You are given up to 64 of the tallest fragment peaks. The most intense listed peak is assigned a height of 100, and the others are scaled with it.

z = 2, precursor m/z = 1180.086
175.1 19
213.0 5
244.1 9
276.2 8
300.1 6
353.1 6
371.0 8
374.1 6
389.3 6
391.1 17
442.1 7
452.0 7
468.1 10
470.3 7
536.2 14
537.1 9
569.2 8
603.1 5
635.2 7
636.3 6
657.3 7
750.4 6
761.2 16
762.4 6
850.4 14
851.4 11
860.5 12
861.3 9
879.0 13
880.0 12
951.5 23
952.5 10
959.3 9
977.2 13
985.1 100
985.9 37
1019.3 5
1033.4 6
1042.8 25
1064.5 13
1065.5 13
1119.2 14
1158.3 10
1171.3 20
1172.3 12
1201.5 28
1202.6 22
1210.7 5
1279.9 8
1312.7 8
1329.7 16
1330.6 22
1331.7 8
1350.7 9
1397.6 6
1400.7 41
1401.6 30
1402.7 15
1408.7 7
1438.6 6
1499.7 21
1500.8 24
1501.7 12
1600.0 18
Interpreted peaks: 175.1: y1 +R; 389.3: y3 +VD; 536.2: y4 +F; 635.2: y5 +V; 850.4: y7 +NT; 951.5: y8 +T; 1064.5: y9 +L; 1201.5: y10 +H; 1329.7: y11 +Q; 1400.7: y12 +A; 1499.7: y13 +V; 750.4: y13^2; 879.0: y16^2 +SAV; 985.1: y18^2 +PD; 1042.8: y19^2 +D; 276.2: b2 +FQ; 391.1: b3 +D; 603.1: b5 +PD; 761.2: b7 +SA; 860.5: b8 +V; 959.3: b9 +V; 1408.7: b13; 371.0: y3-H2O; 1312.7: y11-NH3; 1033.4: y19-H2O^2; 374.1: b3-NH3; 470.3: b4-H2O; 1171.3: precursor-H2O^2; 952.5: y8 13C; 1202.6: y10 13C; 1401.6: y12 13C; 1500.8: y13 13C
Leading candidate: FQDPDSAVVAQHLTNTVFVDR 99%
Molecular formula: C104H159N29O34; Calculated monoisotopic mass: 2358.1604 Da; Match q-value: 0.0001; Precursor neutral mass: 2358.157 Da; Residues whose order the peaks leave open: F1-Q2, P4-D5, S6-A7, N15-T16, V19-D20

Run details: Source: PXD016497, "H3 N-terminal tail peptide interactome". The sample is from Xenopus laevis. The sample: material: egg extract; extract: biotinylated H3.3 N-terminal tail peptide pull-down, streptavidin beads. Digestion enzyme: trypsin. Spectra were acquired by HCD fragmentation; the instrument was Orbitrap Fusion. Low-resolution MS/MS; allow 0.5 m/z on fragment masses.